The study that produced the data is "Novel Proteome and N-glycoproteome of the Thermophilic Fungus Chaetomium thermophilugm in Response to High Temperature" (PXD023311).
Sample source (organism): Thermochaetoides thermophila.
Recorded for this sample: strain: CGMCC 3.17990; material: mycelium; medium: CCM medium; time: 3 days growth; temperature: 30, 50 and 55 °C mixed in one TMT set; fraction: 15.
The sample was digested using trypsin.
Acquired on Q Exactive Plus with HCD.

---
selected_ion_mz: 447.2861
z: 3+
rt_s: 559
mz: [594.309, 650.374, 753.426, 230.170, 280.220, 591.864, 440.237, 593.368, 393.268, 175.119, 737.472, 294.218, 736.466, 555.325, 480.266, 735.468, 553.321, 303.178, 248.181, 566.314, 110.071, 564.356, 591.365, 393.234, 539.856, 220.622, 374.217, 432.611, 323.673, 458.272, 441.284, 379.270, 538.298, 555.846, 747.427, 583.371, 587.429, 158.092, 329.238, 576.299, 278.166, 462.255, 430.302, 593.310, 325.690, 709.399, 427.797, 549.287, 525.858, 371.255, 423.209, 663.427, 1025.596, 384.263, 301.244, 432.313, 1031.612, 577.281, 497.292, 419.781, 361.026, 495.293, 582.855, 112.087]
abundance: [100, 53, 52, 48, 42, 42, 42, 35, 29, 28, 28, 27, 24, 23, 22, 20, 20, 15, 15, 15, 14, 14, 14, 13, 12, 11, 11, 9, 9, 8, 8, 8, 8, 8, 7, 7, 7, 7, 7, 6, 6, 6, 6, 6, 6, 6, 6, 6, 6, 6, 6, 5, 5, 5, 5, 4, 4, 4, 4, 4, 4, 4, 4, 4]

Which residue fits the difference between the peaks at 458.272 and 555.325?
Delta = 97.053; match: proline (P) (residue mass 97.053).

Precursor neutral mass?
1338.836 Da, from (m/z − 1.00728) × 3.

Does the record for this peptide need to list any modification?
Yes, a TMT 6/10/11-plex tag on the N-terminus and a TMT 6/10/11-plex tag on K1.

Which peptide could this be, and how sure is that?
(+229.16)-K(+229.16)PTPPVSR
Confidence: very strong, 99%

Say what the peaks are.
R-NH3 immonium	112.087
y1-NH3	158.092
y1	175.119
cleaved tag	230.170
y5^2	278.166
b1^2	294.218
b3-H2O^2	384.263
b3^2	393.268
parent-H2O^3	441.284
y4	458.272
y5-NH3	538.298
b6^2	539.856
y5	555.325
b7^2	583.371
b1	587.429
y7	753.426

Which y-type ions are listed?
y1, y4, y5 and y7.

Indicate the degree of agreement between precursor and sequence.
Since the calculated m/z is 447.2869, the error works out to -1.8 ppm.